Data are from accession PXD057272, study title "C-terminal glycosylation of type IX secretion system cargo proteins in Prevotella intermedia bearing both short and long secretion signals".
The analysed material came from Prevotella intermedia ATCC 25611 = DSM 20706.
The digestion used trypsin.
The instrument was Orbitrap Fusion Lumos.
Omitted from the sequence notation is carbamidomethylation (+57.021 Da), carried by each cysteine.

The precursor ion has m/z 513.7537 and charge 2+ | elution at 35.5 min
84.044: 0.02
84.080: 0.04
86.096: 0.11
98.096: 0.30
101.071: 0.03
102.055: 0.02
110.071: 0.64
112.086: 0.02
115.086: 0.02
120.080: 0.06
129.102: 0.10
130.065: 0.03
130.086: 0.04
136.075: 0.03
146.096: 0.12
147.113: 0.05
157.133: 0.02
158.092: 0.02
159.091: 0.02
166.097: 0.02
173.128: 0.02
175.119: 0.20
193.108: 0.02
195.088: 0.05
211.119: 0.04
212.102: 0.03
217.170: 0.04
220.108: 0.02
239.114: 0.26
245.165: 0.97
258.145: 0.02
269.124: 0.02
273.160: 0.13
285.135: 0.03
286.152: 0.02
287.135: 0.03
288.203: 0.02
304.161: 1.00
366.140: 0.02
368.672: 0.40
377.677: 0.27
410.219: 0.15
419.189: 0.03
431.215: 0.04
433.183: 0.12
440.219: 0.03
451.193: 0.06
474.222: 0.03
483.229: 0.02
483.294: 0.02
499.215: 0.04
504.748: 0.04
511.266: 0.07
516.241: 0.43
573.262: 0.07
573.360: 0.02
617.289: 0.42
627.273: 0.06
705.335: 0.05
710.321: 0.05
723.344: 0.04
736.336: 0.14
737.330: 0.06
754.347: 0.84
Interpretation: (+26.02)-FVHTPDER
Confidence: 55%
Labelled peaks: 84.044 (Imm-E-H2O); 102.055 (Imm-E); 110.071 (Imm-H); 112.086 (Imm-R-NH3); 120.080 (Imm-F); 146.096 (a1); 158.092 (y1-NH3); 175.119 (y1); 211.119 (internal HT-CO); 239.114 (internal HT); 245.165 (a2); 273.160 (b2); 286.152 (y2-H2O); 287.135 (y2-NH3); 304.161 (y2); 368.672 (y6-H2O++); 377.677 (y6++); 410.219 (b3); 419.189 (y3); 451.193 (internal HTPD); 499.215 (y4-NH3); 504.748 (precursor-H2O++); 511.266 (b4); 516.241 (y4); 617.289 (y5); 705.335 (b6-H2O); 723.344 (b6); 736.336 (y6-H2O); 754.347 (y6)